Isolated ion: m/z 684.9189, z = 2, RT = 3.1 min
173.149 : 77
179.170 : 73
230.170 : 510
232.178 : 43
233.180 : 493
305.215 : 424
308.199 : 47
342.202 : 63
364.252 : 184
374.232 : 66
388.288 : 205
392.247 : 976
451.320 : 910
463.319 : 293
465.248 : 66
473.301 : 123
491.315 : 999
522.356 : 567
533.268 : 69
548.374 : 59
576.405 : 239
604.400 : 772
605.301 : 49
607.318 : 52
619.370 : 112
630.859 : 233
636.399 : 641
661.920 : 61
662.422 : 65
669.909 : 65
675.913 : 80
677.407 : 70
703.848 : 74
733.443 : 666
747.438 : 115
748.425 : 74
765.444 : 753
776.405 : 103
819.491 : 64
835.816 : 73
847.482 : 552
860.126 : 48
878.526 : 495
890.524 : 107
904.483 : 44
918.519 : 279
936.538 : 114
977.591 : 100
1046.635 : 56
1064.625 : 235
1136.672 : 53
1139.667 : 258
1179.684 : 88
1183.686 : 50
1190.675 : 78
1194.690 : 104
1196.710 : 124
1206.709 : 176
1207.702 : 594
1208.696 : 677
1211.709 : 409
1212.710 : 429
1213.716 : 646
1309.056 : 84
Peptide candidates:
#1 [TMTpro]-SVIENAK[TMTpro] (prob. 0.85)
#2 [TMTpro]-SVLENAK[TMTpro] (prob. 0.10)
I/L variants: identical fragment masses.
Chemical formula: C48[13C]14H107N11[15N]4O18; Theoretical neutral mass: 1367.8270 Da; Intensity explained: 58%; Bonds covered: 6 of 6; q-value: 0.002; Precursor neutral mass: 1367.823 Da
Assigned peaks under the best match: b2 (491.315), b1 (392.247), y1 (451.320), b3 (604.400), y4 (765.444), b4 (733.443), y3 (636.399), y2 (522.356), b5 (847.482), y5 (878.526), cleaved tag (305.215), a2 (463.319), b6 (918.519), a3 (576.405), a1 (364.252), b2-H2O (473.301), y4-H2O (747.438), y3-NH3 (619.370), a6 (890.524), y6 (977.591), prec-H2O++ (675.913), a5 (819.491), internal-VIE (342.202)

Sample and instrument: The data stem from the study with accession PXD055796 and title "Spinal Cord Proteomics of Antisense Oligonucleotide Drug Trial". organism=Homo sapiens. Conditions of this sample: run type: fraction series; material: spinal cord tissue; extract: high-pH reversed-phase peptide fraction; fraction: 87. Digestion: trypsin. Precursors were fragmented using HCD; instrument: Orbitrap Astral.